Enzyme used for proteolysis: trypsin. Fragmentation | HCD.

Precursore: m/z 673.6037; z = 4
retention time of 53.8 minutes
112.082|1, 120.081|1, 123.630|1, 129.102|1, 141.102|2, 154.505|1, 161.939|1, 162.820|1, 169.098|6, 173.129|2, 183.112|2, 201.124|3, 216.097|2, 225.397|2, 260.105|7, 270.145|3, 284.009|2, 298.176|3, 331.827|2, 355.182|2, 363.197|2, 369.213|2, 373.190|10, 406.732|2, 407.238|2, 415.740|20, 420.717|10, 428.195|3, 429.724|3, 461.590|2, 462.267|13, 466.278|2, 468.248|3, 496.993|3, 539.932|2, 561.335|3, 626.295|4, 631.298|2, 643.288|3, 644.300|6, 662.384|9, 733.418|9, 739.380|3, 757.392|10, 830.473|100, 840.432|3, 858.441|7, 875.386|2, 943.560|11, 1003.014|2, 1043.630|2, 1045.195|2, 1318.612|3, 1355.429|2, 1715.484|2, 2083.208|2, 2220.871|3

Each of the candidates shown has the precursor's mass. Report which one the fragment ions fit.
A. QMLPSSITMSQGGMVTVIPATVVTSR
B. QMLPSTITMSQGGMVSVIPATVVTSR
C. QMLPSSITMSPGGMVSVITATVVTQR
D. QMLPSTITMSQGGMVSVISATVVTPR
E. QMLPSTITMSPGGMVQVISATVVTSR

It's A: QMLPSSITMSQGGMVTVIPATVVTSR. Matches among the b and y ions: 14 for A, 10 for B, 5 for C, 5 for D and 7 for E.

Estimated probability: 99%
Marked peaks:
ion	m/z
y3	363.20
y4	462.27
y5	561.34
y6	662.38
y7	733.42
y8	830.47
y8²⁺	415.74
y9	943.56
b2	260.11
b3	373.19
b6	644.30
b7	757.39
b8	858.44
b13	1318.61
y8-H2O²⁺	406.73
b3-H2O	355.18
b6-H2O	626.30
b7-H2O	739.38
b8-H2O	840.43
internal PA-CO	141.10
internal PA	169.10
internal SI-CO	173.13
internal SI-H2O	183.11
internal SI	201.12
internal SQ	216.10
internal PAT	270.15
internal LPS	298.18
internal PATV	369.21
y8-H2O²⁺ iso1	407.24